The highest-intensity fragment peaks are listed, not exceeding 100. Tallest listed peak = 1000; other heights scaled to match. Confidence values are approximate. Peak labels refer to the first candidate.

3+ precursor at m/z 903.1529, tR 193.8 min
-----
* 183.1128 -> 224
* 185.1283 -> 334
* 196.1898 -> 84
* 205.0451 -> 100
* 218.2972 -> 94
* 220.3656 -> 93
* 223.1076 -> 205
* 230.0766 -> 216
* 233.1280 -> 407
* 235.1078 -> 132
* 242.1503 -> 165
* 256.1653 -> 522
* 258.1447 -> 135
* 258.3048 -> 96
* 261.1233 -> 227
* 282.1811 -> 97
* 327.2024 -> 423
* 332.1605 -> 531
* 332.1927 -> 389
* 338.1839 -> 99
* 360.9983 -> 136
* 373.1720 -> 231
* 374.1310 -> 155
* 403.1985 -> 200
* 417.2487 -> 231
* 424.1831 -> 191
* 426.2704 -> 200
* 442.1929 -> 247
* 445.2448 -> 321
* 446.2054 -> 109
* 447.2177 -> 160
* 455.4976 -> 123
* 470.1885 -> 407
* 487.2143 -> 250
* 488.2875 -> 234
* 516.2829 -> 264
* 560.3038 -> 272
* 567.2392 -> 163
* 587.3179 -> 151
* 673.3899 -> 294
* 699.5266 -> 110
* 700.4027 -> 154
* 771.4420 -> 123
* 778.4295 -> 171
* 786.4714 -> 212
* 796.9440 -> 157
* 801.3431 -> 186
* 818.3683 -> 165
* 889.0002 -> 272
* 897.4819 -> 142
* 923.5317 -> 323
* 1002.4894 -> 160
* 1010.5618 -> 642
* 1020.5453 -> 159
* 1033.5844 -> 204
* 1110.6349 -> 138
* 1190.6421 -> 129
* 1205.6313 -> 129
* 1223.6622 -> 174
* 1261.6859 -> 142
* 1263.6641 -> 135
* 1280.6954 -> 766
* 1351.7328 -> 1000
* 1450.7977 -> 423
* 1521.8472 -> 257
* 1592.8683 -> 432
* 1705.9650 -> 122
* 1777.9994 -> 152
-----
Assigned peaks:
185.1283 → internal AI
230.0766 → internal DN
233.1280 → internal PY-CO
235.1078 → internal YA
242.1503 → internal AAV
256.1653 → internal AIA
258.1447 → b3
261.1233 → internal PY
327.2024 → internal AIAA
332.1605 → internal PYA
332.1927 → y3
338.1839 → internal SHL
373.1720 → b4
374.1310 → internal GSDN
445.2448 → internal PYAI
446.2054 → internal NPYA
447.2177 → y4
470.1885 → b5-NH3
487.2143 → b5
516.2829 → internal PYAIA
560.3038 → y5
567.2392 → b6-NH3
673.3899 → y6
786.4714 → y7
796.9440 → y16²⁺
801.3431 → b8-NH3
818.3683 → b8
889.0002 → y18²⁺
897.4819 → precursor-NH3³⁺
923.5317 → y8
1002.4894 → b10
1010.5618 → y9
1263.6641 → y12-NH3
1280.6954 → y12
1351.7328 → y13
1450.7977 → y14
1521.8472 → y15
1592.8683 → y16
1705.9650 → y17
Best match: LGSDNPYAIAIAAVAGNVSHLLLDGQK [0.99]
Modified residues: none | Chemical formula: C120H195N33O38 | Monoisotopic mass: 2706.4341 Da | Precursor error: +1.0 ppm | Intensity explained: 72% | Backbone bonds with an ion: 18 of 26 | Species: Chlorobaculum tepidum | Neutral mass: 2706.437 Da

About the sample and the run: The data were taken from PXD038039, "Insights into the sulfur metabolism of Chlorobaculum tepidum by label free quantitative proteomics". Sampled organism(s): Chlorobaculum tepidum TLS. Experimental condition: material: whole cell lysate; time: 40 hours post incubation. enzyme=trypsin. Frag. method: HCD.